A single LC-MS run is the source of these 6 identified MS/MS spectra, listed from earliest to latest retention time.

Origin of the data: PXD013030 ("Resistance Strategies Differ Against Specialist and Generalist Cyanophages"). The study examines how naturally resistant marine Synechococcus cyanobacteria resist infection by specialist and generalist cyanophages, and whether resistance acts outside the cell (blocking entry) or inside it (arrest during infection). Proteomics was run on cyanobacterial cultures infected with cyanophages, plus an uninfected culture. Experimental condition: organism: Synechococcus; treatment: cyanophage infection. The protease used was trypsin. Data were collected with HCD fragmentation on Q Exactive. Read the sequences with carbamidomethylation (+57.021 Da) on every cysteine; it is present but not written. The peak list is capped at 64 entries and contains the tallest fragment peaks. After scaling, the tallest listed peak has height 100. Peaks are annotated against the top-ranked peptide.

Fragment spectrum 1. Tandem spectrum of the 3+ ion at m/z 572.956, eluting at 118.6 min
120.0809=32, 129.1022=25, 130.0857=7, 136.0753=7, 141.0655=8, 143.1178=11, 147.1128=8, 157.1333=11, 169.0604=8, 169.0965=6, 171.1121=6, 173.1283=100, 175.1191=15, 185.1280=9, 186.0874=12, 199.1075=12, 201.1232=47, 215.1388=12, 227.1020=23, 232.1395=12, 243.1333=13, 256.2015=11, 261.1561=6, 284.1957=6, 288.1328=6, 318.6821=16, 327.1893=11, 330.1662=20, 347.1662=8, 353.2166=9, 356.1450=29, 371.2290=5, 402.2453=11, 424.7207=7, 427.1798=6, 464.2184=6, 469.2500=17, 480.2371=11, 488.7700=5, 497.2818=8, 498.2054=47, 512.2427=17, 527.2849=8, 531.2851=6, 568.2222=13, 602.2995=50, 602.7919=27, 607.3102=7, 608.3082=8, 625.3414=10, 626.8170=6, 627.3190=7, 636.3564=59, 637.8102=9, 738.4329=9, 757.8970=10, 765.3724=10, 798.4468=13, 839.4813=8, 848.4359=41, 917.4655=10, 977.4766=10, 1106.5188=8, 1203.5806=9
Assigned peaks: y1 +R (175.1191) | y3 +LN (402.2453) | y5 +PH (636.3564) | y5^2+ (318.6821) | y7 +PD (848.4359) | y7^2+ (424.7207) | y8 +E (977.4766) | y9 +E (1106.5188) | y10 +P (1203.5806) | y11^2+ +A (637.8102) | b2 +SI (201.1232) | b3 +E (330.1662) | y8-H2O^2+ (480.2371) | a2 (173.1283) | int. LA-CO (157.1333) | int. AP (169.0965) | int. LA (185.1280) | int. PE-CO (199.1075) | int. IE-CO (215.1388) | int. PE (227.1020) | int. IE (243.1333) | int. PEE (356.1450) | int. APEE (427.1798) | int. PEEPD (568.2222)
Interpretation: SIELAPEEPDPHLNR (almost certain, 99%)
Calculated mass: 1715.8479 Da
Neutral mass: 1715.846 Da

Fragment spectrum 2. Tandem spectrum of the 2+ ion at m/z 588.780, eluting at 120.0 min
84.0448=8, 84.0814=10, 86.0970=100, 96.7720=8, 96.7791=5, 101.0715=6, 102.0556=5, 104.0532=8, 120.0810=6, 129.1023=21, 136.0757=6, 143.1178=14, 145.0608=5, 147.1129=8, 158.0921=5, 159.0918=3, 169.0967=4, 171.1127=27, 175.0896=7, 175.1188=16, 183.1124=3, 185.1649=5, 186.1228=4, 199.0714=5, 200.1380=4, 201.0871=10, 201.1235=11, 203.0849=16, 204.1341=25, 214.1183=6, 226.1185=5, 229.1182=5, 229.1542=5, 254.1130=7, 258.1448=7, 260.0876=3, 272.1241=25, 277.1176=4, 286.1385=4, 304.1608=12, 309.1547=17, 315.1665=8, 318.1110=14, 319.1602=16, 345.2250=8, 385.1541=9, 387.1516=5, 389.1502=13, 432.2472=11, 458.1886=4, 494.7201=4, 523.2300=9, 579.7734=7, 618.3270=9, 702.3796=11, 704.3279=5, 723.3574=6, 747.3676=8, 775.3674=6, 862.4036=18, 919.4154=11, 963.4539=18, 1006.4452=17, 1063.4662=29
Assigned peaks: y1 +K (147.1129) | y2 +G (204.1341) | y3 +D (319.1602) | y4 +L (432.2472) | y5 +W (618.3270) | y6 +E (747.3676) | y8 +GD (919.4154) | y9 +S (1006.4452) | y10 +G (1063.4662) | b2 +LG (171.1127) | b3 +S (258.1448) | b4 +G (315.1665) | y1-H2O (129.1023) | y2-H2O (186.1228) | y9-H2O^2+ (494.7201) | y10-H2O^2+ (523.2300) | a2 (143.1178) | parent-H2O^2+ (579.7734) | int. GS (145.0608) | int. LD-CO (201.1235) | int. LD (229.1182) | int. SGD (260.0876) | int. LDG (286.1385) | E-H2O immonium (84.0448) | K-NH3 immonium (84.0814) | L/I immonium (86.0970) | E immonium (102.0556) | W immonium (159.0918)
Interpretation: LGSGDEWLDGK (almost certain, 99%)
Calculated mass: 1175.5459 Da
Neutral mass: 1175.545 Da

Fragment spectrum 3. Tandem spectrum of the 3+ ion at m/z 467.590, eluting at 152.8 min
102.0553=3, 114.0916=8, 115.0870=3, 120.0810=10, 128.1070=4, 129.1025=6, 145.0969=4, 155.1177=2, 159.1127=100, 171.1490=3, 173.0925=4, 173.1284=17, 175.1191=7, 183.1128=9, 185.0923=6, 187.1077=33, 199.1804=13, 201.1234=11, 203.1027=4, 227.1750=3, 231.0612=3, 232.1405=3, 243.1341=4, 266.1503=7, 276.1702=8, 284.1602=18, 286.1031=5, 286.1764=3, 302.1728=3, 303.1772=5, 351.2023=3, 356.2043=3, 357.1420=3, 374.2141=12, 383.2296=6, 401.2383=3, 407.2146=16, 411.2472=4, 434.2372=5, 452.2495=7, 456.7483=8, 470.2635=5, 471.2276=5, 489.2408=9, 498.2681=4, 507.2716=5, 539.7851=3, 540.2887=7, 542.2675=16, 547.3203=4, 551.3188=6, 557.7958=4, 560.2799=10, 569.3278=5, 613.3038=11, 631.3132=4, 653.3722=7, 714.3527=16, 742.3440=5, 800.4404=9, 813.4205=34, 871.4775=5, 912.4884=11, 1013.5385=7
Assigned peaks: y1 +R (175.1191) | y3 +HV (411.2472) | y4 +E (540.2887) | y5 +L (653.3722) | y6 +F (800.4404) | y7 +A (871.4775) | b2 +LL (227.1750) | a2 (199.1804) | E immonium (102.0553) | F immonium (120.0810)
Interpretation: LLDSTAFLEHVR (highly likely, 90%)
Calculated mass: 1399.7460 Da
Neutral mass: 1399.748 Da

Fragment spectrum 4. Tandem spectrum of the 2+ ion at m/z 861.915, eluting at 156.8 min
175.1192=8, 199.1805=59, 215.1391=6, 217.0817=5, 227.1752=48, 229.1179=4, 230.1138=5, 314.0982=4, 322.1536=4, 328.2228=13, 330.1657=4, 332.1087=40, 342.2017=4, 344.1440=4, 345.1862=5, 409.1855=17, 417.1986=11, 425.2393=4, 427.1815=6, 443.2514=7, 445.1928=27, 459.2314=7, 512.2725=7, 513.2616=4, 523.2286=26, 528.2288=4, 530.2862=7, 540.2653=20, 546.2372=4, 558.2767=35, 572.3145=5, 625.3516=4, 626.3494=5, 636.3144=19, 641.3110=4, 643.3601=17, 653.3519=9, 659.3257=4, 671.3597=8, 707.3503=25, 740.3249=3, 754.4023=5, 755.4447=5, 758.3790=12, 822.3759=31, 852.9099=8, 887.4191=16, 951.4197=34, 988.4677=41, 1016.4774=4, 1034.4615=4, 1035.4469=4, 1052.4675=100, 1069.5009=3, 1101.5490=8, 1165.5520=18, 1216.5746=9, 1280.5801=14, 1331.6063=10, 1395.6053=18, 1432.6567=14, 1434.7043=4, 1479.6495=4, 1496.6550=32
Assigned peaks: y1 +R (175.1192) | y2 +M[+15.9949] (322.1536) | y3 +S (409.1855) | y4 +N (523.2286) | y5 +L (636.3144) | y6 +A (707.3503) | y7 +D (822.3759) | y8 +E (951.4197) | y9 +T (1052.4675) | y10 +I (1165.5520) | y11 +D (1280.5801) | y12 +D (1395.6053) | y13 +T (1496.6550) | b2 +LL (227.1752) | b3 +T (328.2228) | b4 +D (443.2514) | b5 +D (558.2767) | b6 +I (671.3597) | b9 +TED (1016.4774) | y3-CH4SO (345.1862) | y4-CH4SO (459.2314) | y5-CH4SO (572.3145) | y7-CH4SO (758.3790) | y8-CH4SO (887.4191) | y9-CH4SO (988.4677) | y9-H2O (1034.4615) | y9-NH3 (1035.4469) | y10-CH4SO (1101.5490) | y11-CH4SO (1216.5746) | y12-CH4SO (1331.6063) | y13-CH4SO (1432.6567) | b4-H2O (425.2393) | b5-H2O (540.2653) | b6-H2O (653.3519) | b7-H2O (754.4023) | b10-H2O (1069.5009) | a2 (199.1805) | parent-H2O^2+ (852.9099) | int. LT (215.1391) | int. TD (217.0817) | int. DI (229.1179) | int. TDD-H2O (314.0982) | int. LTD (330.1657) | int. TDD (332.1087) | int. DDI (344.1440) | int. LTDD (445.1928)
Interpretation: LLTDDITEDALNSM[+15.9949]R (almost certain, 99%)
Calculated mass: 1721.8142 Da
Neutral mass: 1721.815 Da

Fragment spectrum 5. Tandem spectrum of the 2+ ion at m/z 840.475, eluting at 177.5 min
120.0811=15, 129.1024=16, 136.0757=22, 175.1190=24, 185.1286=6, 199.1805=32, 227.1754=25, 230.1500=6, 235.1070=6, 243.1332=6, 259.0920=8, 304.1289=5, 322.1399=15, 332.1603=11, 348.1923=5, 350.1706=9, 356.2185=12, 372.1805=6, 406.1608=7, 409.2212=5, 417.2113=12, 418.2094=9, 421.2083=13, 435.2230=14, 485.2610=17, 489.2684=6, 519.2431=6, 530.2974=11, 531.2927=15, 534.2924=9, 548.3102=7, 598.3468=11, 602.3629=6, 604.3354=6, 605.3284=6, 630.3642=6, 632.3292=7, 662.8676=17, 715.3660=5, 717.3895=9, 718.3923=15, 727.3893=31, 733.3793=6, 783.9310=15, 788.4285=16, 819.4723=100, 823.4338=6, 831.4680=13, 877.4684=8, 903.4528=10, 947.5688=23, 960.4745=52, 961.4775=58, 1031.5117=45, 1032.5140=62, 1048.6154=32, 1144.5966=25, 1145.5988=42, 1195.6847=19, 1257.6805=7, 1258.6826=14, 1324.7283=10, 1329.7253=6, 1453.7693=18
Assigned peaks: y1 +R (175.1190) | y3 +SF (409.2212) | y7 (819.4723) | y8 +K (947.5688) | y9 +T (1048.6154) | y10 +F (1195.6847) | y10^2+ (598.3468) | y11 +E (1324.7283) | y11^2+ (662.8676) | y12 +E (1453.7693) | y12^2+ (727.3893) | y13^2+ +I (783.9310) | b2 +II (227.1754) | b3 +E (356.2185) | b4 +E (485.2610) | b5 +F (632.3292) | b6 +T (733.3793) | b6-H2O (715.3660) | a2 (199.1805) | a5 (604.3354) | parent-H2O^2+ (831.4680) | int. TK (230.1500) | int. SF (235.1070) | int. IE (243.1332) | int. EE (259.0920) | int. LSF (348.1923) | int. EEF (406.1608) | int. SLSF (435.2230) | int. IEEF (519.2431) | F immonium (120.0811)
Interpretation: IIEEFTKPLSLSFR (almost certain, 99%)
Calculated mass: 1678.9294 Da
Neutral mass: 1678.935 Da

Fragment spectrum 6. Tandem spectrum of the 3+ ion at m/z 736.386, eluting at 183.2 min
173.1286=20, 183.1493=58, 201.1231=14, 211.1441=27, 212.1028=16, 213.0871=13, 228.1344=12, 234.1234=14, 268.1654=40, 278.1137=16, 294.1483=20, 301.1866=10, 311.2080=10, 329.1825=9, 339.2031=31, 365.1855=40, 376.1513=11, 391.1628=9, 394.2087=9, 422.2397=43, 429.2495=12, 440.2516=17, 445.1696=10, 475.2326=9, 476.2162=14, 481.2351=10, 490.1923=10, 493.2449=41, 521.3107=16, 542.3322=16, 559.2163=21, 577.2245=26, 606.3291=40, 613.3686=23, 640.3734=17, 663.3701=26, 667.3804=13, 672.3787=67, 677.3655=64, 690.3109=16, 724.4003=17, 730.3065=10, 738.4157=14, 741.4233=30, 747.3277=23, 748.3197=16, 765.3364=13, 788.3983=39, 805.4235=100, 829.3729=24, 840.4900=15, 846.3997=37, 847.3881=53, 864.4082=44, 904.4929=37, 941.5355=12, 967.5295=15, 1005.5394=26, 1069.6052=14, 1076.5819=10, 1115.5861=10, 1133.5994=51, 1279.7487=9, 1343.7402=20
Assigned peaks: y2 +M[+15.9949]K (294.1483) | y3 +A (365.1855) | y4 +Q (493.2449) | y5 +I (606.3291) | y6 +A (677.3655) | y7 +Q (805.4235) | y8 +V (904.4929) | y9 +T (1005.5394) | y10 +A (1076.5819) | y11 +G (1133.5994) | y13 +PI (1343.7402) | b7 (765.3364) | b8 +V (864.4082) | y3-CH4SO (301.1866) | y4-CH4SO (429.2495) | y4-H2O (475.2326) | y4-NH3 (476.2162) | y5-CH4SO (542.3322) | y6-CH4SO (613.3686) | y7-CH4SO (741.4233) | y7-NH3 (788.3983) | y8-CH4SO (840.4900) | y11-CH4SO (1069.6052) | y11-H2O (1115.5861) | y13-H2O^2+ (663.3701) | b2-H2O (213.0871) | b3-H2O (376.1513) | b4-H2O (490.1923) | b5-H2O (577.2245) | b6-H2O (690.3109) | b7-H2O (747.3277) | b7-NH3 (748.3197) | b8-H2O (846.3997) | b8-NH3 (847.3881) | int. SL-CO (173.1286) | int. PI-CO (183.1493) | int. SL (201.1231) | int. PI (211.1441) | int. VQ (228.1344) | int. PIG (268.1654) | int. YN (278.1137) | int. TVQ (329.1825) | int. PIGA (339.2031) | int. PIGAT (440.2516)
Interpretation: ETYNSLGVPIGATVQAIQAM[+15.9949]K (almost certain, 99%)
Calculated mass: 2206.1304 Da
Neutral mass: 2206.136 Da